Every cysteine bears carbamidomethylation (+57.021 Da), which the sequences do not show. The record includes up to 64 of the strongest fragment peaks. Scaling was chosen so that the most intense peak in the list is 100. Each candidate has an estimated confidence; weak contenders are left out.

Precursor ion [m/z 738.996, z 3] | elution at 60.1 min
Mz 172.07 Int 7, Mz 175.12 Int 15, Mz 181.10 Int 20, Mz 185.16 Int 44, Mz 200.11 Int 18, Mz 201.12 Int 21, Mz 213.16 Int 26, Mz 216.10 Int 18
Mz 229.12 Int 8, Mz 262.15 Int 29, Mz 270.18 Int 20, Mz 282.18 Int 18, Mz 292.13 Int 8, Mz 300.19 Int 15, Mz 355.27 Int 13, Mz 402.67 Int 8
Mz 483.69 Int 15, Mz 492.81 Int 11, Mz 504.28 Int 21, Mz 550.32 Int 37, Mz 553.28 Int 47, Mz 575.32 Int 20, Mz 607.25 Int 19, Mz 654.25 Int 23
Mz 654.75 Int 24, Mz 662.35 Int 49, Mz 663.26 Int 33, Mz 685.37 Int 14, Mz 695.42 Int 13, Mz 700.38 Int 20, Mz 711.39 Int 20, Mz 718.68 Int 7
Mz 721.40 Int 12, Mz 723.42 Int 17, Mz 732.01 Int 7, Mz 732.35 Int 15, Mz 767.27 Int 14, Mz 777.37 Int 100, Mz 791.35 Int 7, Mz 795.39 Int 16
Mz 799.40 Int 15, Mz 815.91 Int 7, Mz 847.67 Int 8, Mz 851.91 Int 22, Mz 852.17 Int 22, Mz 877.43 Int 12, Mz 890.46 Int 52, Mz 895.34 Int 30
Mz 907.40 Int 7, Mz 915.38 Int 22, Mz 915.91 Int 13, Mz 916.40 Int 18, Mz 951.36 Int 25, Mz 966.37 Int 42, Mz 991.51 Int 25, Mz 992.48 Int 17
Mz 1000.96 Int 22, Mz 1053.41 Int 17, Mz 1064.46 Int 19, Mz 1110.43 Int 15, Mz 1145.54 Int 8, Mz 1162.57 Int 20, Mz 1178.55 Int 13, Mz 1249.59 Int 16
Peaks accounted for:
| m/z | ion |
|---|---|
| 175.12 | y1 +R |
| 262.15 | y2 +S |
| 504.28 | y4 +LE |
| 575.32 | y5 +A |
| 662.35 | y6 +S |
| 777.37 | y7 +D |
| 890.46 | y8 +L |
| 991.51 | y9 +T |
| 553.28 | y10²⁺ +N |
| 1162.57 | y11 +G |
| 1249.59 | y12 +S |
| 200.11 | b1 +[+43.0058]-R |
| 607.25 | b4 +YED |
| 767.27 | b5 +C |
| 895.34 | b6 +Q |
| 966.37 | b7 +A |
| 483.69 | b7²⁺ |
| 1053.41 | b8 +S |
| 1110.43 | b9 +G |
| 663.26 | b11²⁺ +NT |
| 1145.54 | y11-NH3 |
| 654.25 | b11-H2O²⁺ |
| 654.75 | b11-NH3²⁺ |
| 172.07 | int GN |
| 201.12 | int LD-CO |
| 216.10 | int NT |
| 229.12 | int LD |
Candidate peptides:
#1 [+43.0058]-RYEDCQASGNTLDSALESR, 99%
Modifications: carbamylation on the N-terminus
Chemical formula: C87H139N29O37S
Calculated monoisotopic mass: 2213.9607 Da
Protein: Zinc finger protein 711 (ZNF711, Q9Y462)
Position in protein: 314-332
Precursor neutral mass: 2213.966 Da
Order taken from the database: Y2-D4, L16-E17

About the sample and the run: Organism of origin: Homo sapiens. Experimental condition: strain: U2OS; treatment: hydroxyurea; time: 24 h; extract: His10-SUMO-2 conjugate purification (denaturing). Protease: trypsin. Tandem mass spectra were obtained by HCD.